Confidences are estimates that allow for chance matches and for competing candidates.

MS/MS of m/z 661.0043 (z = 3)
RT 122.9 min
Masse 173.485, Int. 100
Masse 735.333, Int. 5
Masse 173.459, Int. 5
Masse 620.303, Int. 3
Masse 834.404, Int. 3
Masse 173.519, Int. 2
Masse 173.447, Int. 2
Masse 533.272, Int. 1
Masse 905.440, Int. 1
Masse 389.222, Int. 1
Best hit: FALGIFAINEAVDSGDVSR (90%)
Elemental formula: C88H137N23O29
Mass error: -2.1 ppm
Bonds covered: 6 of 18
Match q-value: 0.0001
Residues whose order the peaks leave open: F1-G4, I5-E10, G15-R19
Fragment annotation: 533.272 is y5, 620.303 is y6, 735.333 is y7, 834.404 is y8, 905.440 is y9, 389.222 is b4

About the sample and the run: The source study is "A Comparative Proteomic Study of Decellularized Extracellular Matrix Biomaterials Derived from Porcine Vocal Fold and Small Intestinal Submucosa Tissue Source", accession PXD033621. Species sampled: Sus scrofa. The sample: material: vocal fold; treatment: native (not decellularized). The sample was digested using trypsin. Data acquired on Orbitrap Fusion.